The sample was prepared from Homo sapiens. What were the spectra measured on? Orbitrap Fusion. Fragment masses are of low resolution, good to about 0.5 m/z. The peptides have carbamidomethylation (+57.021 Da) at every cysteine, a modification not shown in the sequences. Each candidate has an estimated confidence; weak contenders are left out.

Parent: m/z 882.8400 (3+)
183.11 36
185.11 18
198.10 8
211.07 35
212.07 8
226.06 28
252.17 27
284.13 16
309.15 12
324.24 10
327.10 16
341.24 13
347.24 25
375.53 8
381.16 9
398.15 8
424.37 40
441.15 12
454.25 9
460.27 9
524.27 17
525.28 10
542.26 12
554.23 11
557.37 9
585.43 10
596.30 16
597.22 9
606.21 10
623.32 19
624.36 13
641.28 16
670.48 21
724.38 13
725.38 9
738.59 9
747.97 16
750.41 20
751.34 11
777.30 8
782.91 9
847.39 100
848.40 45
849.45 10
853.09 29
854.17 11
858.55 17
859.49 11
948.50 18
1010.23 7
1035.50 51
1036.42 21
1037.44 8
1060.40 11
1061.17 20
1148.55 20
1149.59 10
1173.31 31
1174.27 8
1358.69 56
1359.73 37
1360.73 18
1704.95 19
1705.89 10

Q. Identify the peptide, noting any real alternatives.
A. {"ISTPQTNTVPIK[Label:13C(6)15N(2)]PLISTPPVSSQPK[Label:13C(6)15N(2)]": "99%"}

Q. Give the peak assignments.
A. 847.39 -> y8+ | 1358.69 -> y13+ | 1035.50 -> y10+ | 848.40 -> y8+ iso1 | 424.37 -> y8++ | 1359.73 -> y13+ iso1 | 183.11 -> b2-H2O+ | 1173.31 -> y22++ | 853.09 -> y16++ | 252.17 -> y2+ | 1036.42 -> y10+ iso1 | 1148.55 -> y11+ | 750.41 -> y7+ | 1704.95 -> y16+ | 948.50 -> y9+ | 747.97 -> y14++ | 284.13 -> b3-H2O+ | 327.10 -> y6++ | 724.38 -> b7-H2O+ | 554.23 -> y5+ | 1060.40 -> y20++ | 751.34 -> y7+ iso1 | 1705.89 -> y16+ iso1 | 1149.59 -> y11+ iso1 | 381.16 -> b4-H2O+ | 375.53 -> y7++ | 1010.23 -> y19++

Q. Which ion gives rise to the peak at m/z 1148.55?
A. m/z 1148.55: y11+, the last 11 residues (ISTPPVSSQPK), charge 1+.

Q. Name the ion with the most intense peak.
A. The signal at m/z 847.39 corresponds to y8+, namely the last 8 residues (PPVSSQPK), charge 1+.

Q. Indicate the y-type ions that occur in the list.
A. y2, y5, y6, y7, y8, y9, y10, y11, y13, y14, y16, y19, y20 and y22.